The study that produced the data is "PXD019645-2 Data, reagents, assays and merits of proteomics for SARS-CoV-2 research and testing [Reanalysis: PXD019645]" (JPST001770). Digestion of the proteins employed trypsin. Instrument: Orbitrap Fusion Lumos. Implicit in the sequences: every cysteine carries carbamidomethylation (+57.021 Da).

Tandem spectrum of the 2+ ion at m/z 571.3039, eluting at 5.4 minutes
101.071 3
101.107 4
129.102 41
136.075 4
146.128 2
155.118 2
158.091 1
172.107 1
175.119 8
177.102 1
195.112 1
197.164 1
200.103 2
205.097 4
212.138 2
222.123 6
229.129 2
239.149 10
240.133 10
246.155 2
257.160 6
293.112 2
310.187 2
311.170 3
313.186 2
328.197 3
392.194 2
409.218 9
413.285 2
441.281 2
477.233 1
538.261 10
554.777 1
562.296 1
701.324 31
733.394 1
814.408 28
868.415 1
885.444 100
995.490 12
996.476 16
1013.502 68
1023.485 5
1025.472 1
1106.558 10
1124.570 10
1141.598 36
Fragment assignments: 101.071: imm(Q) | 101.107: a1+ | 136.075: imm(Y) | 158.091: y1-NH3+ | 172.107: QA-CO internal | 175.119: y1+ | 200.103: QA internal | 212.138: b4-H2O++ | 229.129: y2-NH3+ | 239.149: b2-H2O+ | 240.133: b2-NH3+ | 246.155: y2+ | 257.160: b2+ | 293.112: YE internal | 310.187: b3-H2O+ | 311.170: b3-NH3+ | 313.186: QAL internal | 328.197: b3+ | 392.194: y3-NH3+ | 409.218: y3+ | 413.285: a4+ | 441.281: b4+ | 477.233: ALYE internal | 538.261: y4+ | 562.296: parent-H2O++ | 701.324: y5+ | 814.408: y6+ | 868.415: y7-NH3+ | 885.444: y7+ | 995.490: y8-H2O+ | 996.476: y8-NH3+ | 1013.502: y8+ | 1141.598: parent+
Candidate: KQALYEYAR, firm
Modifications: none; Chemical formula: C52H80N14O15; Calculated monoisotopic mass: 1140.5928 Da; Mass error: +0.4 ppm; Intensity explained: 82%; Bonds covered: 8 of 8; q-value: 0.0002; Measured neutral mass: 1140.593 Da